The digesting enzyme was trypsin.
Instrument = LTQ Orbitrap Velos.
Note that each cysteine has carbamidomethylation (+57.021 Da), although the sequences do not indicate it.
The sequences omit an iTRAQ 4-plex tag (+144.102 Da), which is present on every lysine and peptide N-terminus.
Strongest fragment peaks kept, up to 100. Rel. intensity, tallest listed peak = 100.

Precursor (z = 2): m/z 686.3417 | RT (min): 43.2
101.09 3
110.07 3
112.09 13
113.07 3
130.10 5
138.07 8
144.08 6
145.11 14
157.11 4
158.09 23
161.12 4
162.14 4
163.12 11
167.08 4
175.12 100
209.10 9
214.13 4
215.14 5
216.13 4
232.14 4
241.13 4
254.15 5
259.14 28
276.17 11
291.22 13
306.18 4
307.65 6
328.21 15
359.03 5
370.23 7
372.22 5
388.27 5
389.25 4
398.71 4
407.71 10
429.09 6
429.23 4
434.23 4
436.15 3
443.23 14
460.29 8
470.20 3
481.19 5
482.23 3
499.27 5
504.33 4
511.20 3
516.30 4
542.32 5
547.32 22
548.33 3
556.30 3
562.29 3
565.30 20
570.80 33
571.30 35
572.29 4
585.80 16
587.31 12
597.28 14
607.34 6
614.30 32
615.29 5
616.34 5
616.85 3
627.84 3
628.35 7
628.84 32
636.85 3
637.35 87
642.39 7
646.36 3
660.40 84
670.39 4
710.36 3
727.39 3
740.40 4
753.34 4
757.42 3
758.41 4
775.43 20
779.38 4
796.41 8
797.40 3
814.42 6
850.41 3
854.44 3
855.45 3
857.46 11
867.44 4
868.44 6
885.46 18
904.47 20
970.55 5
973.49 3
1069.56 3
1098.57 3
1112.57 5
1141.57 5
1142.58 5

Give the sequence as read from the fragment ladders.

The neutral mass is 1370.669 Da for the 2+ precursor at m/z 686.3417.

Starting from water plus a proton (19.018), the y series reads from the C-terminus:
y1 175.12: +156.10 = R
y2 276.17: +101.05 = T
y3 389.25: +113.08 = L/I
y4 460.29: +71.04 = A
y5 547.32: +87.03 = S
y6 660.40: +113.08 = L/I
y7 775.43: +115.03 = D
y8 904.47: +129.04 = E
Interval from the last y ion to the full peptide (MH+): 467.21 = a gap that could be C(+57.02) + Y, after taking off the terminal +144.10

That gives <467.21>EDLSALTR; these steps do not settle the rest. L is written for L/I.

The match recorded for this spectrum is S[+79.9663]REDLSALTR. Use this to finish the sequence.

Gap 467.21 -> [+144.1021]-S[+79.9663]R (467.202)
The whole peptide comes to 1370.668 Da, against 1370.669 measured.

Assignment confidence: near certain, 99%
Interpreted peaks: y1 (175.12), y2 (276.17), y3 (389.25), y4 (460.29), y5 (547.32), y6 (660.40), y7 (775.43), y8 (904.47), y1-18 (157.11), y1-17 (158.09), y2-17 (259.14), y3-17 (372.22), y6-18 (642.39), y7-18 (757.42), y7-17 (758.41), b2-98 (370.23), b3-98 (499.27), b4-98 (614.30), b5-98 (727.39), b6-98 (814.42), b6-98^2 (407.71), b7-98 (885.46), b7-98^2 (443.23), precursor-98^2 (637.35), LT internal (215.14), imm(R-17) (112.09), cleaved tag (145.11), y5 isotope (548.33)